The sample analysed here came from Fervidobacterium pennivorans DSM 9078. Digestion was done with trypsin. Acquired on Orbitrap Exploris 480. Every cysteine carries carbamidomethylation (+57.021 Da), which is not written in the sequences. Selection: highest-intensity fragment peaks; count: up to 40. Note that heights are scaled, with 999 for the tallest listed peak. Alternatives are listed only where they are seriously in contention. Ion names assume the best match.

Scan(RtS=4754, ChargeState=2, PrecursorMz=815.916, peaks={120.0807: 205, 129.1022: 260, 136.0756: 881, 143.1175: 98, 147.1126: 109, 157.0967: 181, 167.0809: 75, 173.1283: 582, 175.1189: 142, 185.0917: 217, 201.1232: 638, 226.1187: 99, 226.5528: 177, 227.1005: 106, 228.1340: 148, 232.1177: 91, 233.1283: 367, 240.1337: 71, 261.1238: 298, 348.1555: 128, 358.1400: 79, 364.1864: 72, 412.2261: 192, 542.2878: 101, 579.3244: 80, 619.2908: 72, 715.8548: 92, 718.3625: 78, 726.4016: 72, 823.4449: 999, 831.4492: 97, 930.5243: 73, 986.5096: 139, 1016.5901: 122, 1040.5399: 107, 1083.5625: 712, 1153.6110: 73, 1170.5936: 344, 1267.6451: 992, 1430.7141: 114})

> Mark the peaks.
175.1189 = y1+ +R; 579.3244 = y5+; 823.4449 = y7+ +PF; 412.2261 = y7++; 986.5096 = y8+ +Y; 1083.5625 = y9+ +P; 542.2878 = y9++; 1170.5936 = y10+ +S; 1267.6451 = y11+ +P; 1430.7141 = y12+ +Y; 715.8548 = y12++; 201.1232 = b2+ +TV; 364.1864 = b3+ +Y; 173.1283 = a2+; 157.0967 = int PS-CO; 167.0809 = int PS-H2O; 185.0917 = int PS; 233.1283 = int YP-CO; 261.1238 = int YP; 348.1555 = int YPS; 120.0807 = imm F; 136.0756 = imm Y

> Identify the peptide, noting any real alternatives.
1. TVYPSPYPFYGAIR: firm

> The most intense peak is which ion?
The identity of the m/z 823.4449 peak is y7+: the last 7 residues (PFYGAIR), charge 1+.

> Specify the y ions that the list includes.
y1, y5, y7, y8, y9, y10, y11 and y12.